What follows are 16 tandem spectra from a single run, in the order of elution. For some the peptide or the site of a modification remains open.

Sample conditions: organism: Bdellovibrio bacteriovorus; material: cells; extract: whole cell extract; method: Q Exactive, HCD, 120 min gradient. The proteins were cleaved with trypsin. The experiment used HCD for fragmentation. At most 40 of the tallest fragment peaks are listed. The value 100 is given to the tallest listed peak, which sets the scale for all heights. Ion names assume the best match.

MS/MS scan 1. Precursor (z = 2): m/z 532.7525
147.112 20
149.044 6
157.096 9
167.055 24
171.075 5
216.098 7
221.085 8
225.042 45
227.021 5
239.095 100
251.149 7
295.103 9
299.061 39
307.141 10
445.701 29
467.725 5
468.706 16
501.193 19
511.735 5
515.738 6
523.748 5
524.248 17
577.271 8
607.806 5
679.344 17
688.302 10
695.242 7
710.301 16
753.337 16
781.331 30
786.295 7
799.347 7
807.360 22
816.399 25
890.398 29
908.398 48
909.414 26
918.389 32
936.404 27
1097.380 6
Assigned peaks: {"147.112": "y1", "157.096": "b2", "445.701": "y8-H2O++", "523.748": "precursor-H2O++", "577.271": "y5", "688.302": "y6-H2O", "710.301": "b7", "753.337": "a8", "781.331": "b8", "807.360": "y7", "890.398": "y8-H2O", "908.398": "y8", "918.389": "b9"}
Possible identities:
#1 GVTTEAEAHK, carrying a sodium ion in place of a proton (+21.982 Da) at an undetermined site (90%)
Organism: Bdellovibrio bacteriovorus

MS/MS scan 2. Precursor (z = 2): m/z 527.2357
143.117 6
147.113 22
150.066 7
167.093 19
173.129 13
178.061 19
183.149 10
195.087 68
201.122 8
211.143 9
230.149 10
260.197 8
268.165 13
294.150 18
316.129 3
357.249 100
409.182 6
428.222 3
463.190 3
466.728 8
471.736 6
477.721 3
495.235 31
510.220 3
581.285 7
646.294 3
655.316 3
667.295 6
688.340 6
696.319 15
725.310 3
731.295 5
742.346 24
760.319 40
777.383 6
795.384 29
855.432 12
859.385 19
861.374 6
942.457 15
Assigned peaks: {"147.113": "y1", "167.093": "a2", "195.087": "b2", "230.149": "y2-CH4SO", "294.150": "b3", "409.182": "y3", "495.235": "precursor-CH4SO++", "510.220": "y4", "696.319": "y6-CH4SO", "760.319": "b7", "795.384": "y7-CH4SO", "859.385": "y7"}
Possible identities:
#1 GHVDLTDM(+15.99)K with a sodium ion in place of a proton (+21.982 Da); the site is not settled (90%)
Organism: Bdellovibrio bacteriovorus

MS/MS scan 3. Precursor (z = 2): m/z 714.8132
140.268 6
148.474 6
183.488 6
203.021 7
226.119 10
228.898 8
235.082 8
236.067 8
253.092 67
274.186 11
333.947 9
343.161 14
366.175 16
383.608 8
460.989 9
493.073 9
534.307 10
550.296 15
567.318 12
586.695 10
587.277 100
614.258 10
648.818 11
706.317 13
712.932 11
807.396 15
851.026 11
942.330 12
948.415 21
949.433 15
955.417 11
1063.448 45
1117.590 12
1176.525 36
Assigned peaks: {"235.082": "b2-H2O", "253.092": "b2", "366.175": "b3", "948.415": "y9", "1063.448": "y10", "1176.525": "y11"}
Possible identities:
#1 DHLDC(+57.02)GSVASPN(+0.98)R (55%)

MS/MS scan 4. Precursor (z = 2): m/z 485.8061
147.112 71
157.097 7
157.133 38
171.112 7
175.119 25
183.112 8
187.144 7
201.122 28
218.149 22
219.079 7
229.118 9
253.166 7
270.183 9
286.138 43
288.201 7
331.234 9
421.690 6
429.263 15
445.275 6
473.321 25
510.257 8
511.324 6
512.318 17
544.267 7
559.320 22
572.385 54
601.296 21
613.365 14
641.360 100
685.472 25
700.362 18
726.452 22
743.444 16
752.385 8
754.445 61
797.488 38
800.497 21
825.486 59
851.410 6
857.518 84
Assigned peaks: {"171.112": "b2", "175.119": "y1", "286.138": "b3", "288.201": "y2", "429.263": "y7++", "473.321": "y3", "572.385": "y4", "685.472": "y5", "800.497": "y6", "857.518": "y7"}
Possible identities:
#1 IGDIVK(+57.02)IR (90%)
Elemental formula: C43H79N13O12
Matched intensity: 32%
Organism: Bdellovibrio bacteriovorus
Order taken from the database: none

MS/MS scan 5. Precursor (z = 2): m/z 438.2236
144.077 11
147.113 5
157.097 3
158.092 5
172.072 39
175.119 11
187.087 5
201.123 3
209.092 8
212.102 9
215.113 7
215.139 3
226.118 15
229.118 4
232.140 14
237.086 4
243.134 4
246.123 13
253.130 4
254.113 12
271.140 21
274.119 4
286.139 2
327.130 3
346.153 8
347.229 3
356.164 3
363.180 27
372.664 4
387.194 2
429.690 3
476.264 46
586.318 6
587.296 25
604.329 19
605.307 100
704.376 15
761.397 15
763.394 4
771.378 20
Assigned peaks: {"144.077": "a2", "157.097": "internal GV", "158.092": "y1-NH3", "172.072": "b2", "175.119": "y1", "201.123": "internal VE-CO", "215.113": "y2-NH3", "215.139": "internal EL-CO", "229.118": "internal VE", "232.140": "y2", "243.134": "internal EL", "253.130": "b3-H2O", "254.113": "b3-NH3", "271.140": "b3", "286.139": "internal GVE", "346.153": "y3-NH3", "363.180": "y3", "476.264": "y4", "587.296": "y5-H2O", "605.307": "y5", "704.376": "y6", "761.397": "y7"}
Possible identities:
#1 NGVELMGR (99%)
Elemental formula: C35H62N12O12S
Matched intensity: 75%
Organism: Bdellovibrio bacteriovorus
Order taken from the database: none

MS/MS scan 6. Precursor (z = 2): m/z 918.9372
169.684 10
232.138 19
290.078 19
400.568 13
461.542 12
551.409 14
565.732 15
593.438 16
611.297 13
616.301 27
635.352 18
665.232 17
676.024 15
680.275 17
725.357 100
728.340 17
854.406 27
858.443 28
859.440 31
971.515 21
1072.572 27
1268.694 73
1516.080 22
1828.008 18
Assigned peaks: {"232.138": "y2", "290.078": "b2", "616.301": "y6", "665.232": "b5", "858.443": "y9", "859.440": "y9 iso1", "971.515": "y10", "1072.572": "y11", "1268.694": "y13"}
Possible identities:
#1 C(+57.02)EYDPVTLGGKPTADGR selected as M+1 (99%)
Elemental formula: C77H122N22O28S
Matched intensity: 44%
Organism: Bdellovibrio bacteriovorus
Order taken from the database: C1-E2, Y3-D4, G9-K11, P12-D15, G16-R17

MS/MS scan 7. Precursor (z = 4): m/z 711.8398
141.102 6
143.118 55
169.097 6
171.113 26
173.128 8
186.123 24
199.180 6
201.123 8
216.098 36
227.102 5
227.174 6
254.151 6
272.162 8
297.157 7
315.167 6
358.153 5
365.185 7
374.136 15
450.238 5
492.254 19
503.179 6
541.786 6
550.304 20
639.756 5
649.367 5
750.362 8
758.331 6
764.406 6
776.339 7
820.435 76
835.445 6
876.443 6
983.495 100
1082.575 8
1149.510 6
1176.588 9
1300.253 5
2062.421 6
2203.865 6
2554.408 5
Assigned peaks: {"143.118": "a2", "171.113": "b2", "173.128": "internal VT-CO", "201.123": "internal VT", "216.098": "internal TN", "227.102": "internal PE", "254.151": "b3-H2O", "272.162": "b3", "297.157": "internal TNV-H2O", "315.167": "internal TNV", "358.153": "internal GYH", "365.185": "y3", "492.254": "y8++", "541.786": "y9++", "550.304": "y4", "649.367": "y5", "820.435": "y7", "983.495": "y8", "1082.575": "y9"}
Possible identities:
#1 GLTNVTVGYHM(+15.99)SPEMEVYGNVK(+57.02)MSK (20%)
#2 GLTNVTVGYHMSPEM(+15.99)EVYGNVK(+57.02)MSK (20%)

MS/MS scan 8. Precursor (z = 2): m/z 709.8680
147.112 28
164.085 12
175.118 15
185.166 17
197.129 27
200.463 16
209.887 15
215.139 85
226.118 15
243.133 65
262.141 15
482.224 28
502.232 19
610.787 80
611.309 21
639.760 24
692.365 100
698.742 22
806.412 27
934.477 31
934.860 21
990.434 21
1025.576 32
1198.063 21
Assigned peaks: {"147.112": "y1", "215.139": "a2", "243.133": "b2", "262.141": "y2", "482.224": "y4", "692.365": "y6", "806.412": "y7", "934.477": "y8"}
Possible identities:
#1 ELLQQNPLGYDK selected as M+1 (45%)
#2 ELLQQNPIGYDK selected as M+1 (45%)

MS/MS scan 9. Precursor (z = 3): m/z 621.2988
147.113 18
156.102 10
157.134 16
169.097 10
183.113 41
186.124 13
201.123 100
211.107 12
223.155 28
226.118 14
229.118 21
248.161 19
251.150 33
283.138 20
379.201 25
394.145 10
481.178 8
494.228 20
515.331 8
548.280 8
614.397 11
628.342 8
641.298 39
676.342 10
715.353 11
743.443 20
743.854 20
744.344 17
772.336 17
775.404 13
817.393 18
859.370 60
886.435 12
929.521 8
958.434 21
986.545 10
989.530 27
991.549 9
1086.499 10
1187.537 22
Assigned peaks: {"147.113": "y1", "201.123": "a2", "211.107": "b2-H2O", "229.118": "b2", "248.161": "y2", "379.201": "y3", "394.145": "internal MFD", "481.178": "internal SMFD", "494.228": "y4", "641.298": "y5", "715.353": "y12++", "743.854": "y13++", "772.336": "y6", "817.393": "y14++", "859.370": "y7", "886.435": "b8-H2O", "958.434": "y8", "1086.499": "y9", "1187.537": "y10"}
Possible identities:
#1 EVFGGK(+57.02)TQVSMFDMTK (70%)

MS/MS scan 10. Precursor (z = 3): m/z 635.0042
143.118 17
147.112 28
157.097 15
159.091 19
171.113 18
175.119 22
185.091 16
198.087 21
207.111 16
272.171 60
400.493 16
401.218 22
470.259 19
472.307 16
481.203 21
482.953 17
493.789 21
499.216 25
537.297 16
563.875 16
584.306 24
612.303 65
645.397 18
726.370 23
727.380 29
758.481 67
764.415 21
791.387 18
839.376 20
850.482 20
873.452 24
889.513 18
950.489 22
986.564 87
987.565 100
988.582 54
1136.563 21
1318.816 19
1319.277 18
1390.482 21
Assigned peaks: {"147.112": "y1", "157.097": "a2", "185.091": "b2", "481.203": "b6-H2O", "493.789": "y9++", "499.216": "b6", "537.297": "y10++", "584.306": "a7", "612.303": "b7", "645.397": "y6", "758.481": "y7", "889.513": "y8", "950.489": "precursor++", "986.564": "y9", "987.565": "y9 iso1"}
Possible identities:
#1 SPGGEAINTSPMLNSALLK selected as M+3 (99%)
Elemental formula: C81H138N22O28S
Matched intensity: 49%
Organism: Bdellovibrio bacteriovorus
Order taken from the database: S1-P2, G3-A6, N8-T9, N14-L18

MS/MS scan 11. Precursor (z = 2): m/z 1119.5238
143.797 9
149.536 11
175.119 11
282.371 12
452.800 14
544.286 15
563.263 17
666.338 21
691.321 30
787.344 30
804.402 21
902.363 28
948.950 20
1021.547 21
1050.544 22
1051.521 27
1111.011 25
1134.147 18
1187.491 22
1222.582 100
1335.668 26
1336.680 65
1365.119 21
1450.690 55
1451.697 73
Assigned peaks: {"175.119": "y1", "563.263": "y4", "691.321": "y5", "787.344": "b7", "804.402": "y6", "902.363": "b8", "1050.544": "y8", "1187.491": "b11", "1222.582": "y10", "1335.668": "y11", "1336.680": "y11 iso1", "1450.690": "y12", "1451.697": "y12 iso1"}
Possible identities:
#1 INDSYGHDIGDFVLQEC(+57.02)VR selected as M+1 (90%)
Elemental formula: C96H145N27O33S
Matched intensity: 70%
Organism: Bdellovibrio bacteriovorus
Order taken from the database: I1-H7, G10-D11, F12-V13, E16-V18

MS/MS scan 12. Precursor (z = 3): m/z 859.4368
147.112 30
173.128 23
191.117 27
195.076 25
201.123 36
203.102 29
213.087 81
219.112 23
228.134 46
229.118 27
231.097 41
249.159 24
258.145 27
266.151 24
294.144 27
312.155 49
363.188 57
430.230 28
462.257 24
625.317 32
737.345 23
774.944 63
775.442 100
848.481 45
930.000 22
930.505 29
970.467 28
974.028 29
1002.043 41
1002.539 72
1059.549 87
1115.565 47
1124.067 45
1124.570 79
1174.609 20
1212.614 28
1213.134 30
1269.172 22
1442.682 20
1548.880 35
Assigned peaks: {"147.112": "y1", "173.128": "internal TV-CO", "201.123": "internal TV", "203.102": "a2", "213.087": "b2-H2O", "229.118": "internal VE", "231.097": "b2", "258.145": "y2-H2O", "312.155": "b3-H2O", "363.188": "y3", "462.257": "y4", "625.317": "y5", "774.944": "y13++", "775.442": "y13++ iso1", "848.481": "y14++", "930.000": "y15++", "930.505": "y15++ iso1", "1002.043": "y17++", "1002.539": "y17++ iso1", "1059.549": "y18++", "1115.565": "y19-NH3++", "1124.067": "y19++", "1124.570": "y19++ iso1", "1548.880": "y13"}
Possible identities:
#1 ETVEN(+0.98)GSYFPLSRPIFIYVSEK (80%)

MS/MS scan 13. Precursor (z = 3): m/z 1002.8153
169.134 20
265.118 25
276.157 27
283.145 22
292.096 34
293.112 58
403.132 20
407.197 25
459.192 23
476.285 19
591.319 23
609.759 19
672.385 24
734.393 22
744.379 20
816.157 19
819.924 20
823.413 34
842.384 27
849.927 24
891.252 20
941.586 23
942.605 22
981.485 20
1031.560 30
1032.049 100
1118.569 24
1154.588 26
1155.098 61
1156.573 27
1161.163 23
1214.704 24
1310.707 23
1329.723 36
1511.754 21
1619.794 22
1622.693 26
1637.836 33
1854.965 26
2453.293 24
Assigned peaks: {"265.118": "a2", "276.157": "y2", "292.096": "internal SGM(+15.99)", "293.112": "b2", "407.197": "y3", "591.319": "y5", "672.385": "y6-H2O", "1031.560": "y19++", "1118.569": "y10", "1154.588": "y21++", "1155.098": "y21++ iso1", "1619.794": "y15-H2O", "1637.836": "y15"}
Possible identities:
#1 YESGM(+15.99)IMDPITLGPDHLVEEAVALMEK selected as M+2 (85%)
#2 YESGMIM(+15.99)DPITLGPDHLVEEAVALMEK selected as M+2 (5%)
Elemental formula: C131H210N30O44S3
Matched intensity: 37%
Organism: Bdellovibrio bacteriovorus
Order taken from the database: Y1-E2, S3-I6, M7-D8, P9-L12, G13-L17, V18-V22, A23-L24, E26-K27

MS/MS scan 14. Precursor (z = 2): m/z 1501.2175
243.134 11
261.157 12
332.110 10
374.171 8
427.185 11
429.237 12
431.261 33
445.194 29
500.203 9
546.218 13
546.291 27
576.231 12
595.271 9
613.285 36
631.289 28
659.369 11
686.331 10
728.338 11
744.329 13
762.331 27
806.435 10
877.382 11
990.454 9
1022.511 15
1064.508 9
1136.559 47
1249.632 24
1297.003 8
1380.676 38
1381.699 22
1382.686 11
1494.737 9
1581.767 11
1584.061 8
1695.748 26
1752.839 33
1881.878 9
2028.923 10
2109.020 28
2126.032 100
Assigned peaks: {"243.134": "internal LE", "261.157": "y2", "332.110": "internal ESD", "374.171": "internal PFE", "429.237": "b4", "431.261": "y4", "445.194": "internal LESD", "546.218": "internal PFEGD", "546.291": "y5", "613.285": "b6-H2O", "631.289": "b6", "659.369": "y6", "744.329": "b7-H2O", "762.331": "b7", "806.435": "y7", "1022.511": "y9", "1136.559": "y10", "1249.632": "y11", "1380.676": "y12", "1752.839": "y16", "1881.878": "y17", "2028.923": "y18", "2126.032": "y19"}
Possible identities:
#1 SVLESDMLPFEGDSIMINSEFLDGLNK selected as M+1 (99%)
Elemental formula: C131H206N30O46S2
Matched intensity: 72%
Organism: Bdellovibrio bacteriovorus
Order taken from the database: S1-E4, S5-D6, G12-I15, S19-E20, G24-L25, N26-K27

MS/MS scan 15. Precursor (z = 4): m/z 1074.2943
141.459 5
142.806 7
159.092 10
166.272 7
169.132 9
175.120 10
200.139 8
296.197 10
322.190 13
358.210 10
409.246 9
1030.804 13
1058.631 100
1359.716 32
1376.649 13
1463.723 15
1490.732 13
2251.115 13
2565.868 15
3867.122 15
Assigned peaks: {"159.092": "imm W", "175.120": "y1", "322.190": "b3", "358.210": "internal PLF", "1058.631": "y9", "1359.716": "y12", "1463.723": "b13"}
Possible identities:
#1 IHALDPQAQVFDQAC(+57.02)PLFVPLAEEGWDADPVTNLIVFR selected as M+2 (60%)

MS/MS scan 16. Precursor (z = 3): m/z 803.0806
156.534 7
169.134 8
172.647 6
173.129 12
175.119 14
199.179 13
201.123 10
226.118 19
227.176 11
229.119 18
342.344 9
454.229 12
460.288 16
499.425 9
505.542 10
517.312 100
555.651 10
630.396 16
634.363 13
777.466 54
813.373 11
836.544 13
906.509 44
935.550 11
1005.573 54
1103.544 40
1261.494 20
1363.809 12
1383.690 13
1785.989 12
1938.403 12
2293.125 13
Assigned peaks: {"175.119": "y1", "199.179": "a2", "201.123": "internal ID-CO", "227.176": "b2", "229.119": "internal ID", "460.288": "y4", "517.312": "y5", "630.396": "y6", "777.466": "y7", "906.509": "y8", "1005.573": "y9"}
Possible identities:
#1 IIDN(+0.98)GIGMTQEEVVEFIGTIAR selected as M+1 (85%)
Elemental formula: C105H172N26O36S
Matched intensity: 56%
Organism: Bdellovibrio bacteriovorus
Order taken from the database: D3-V13, T19-A21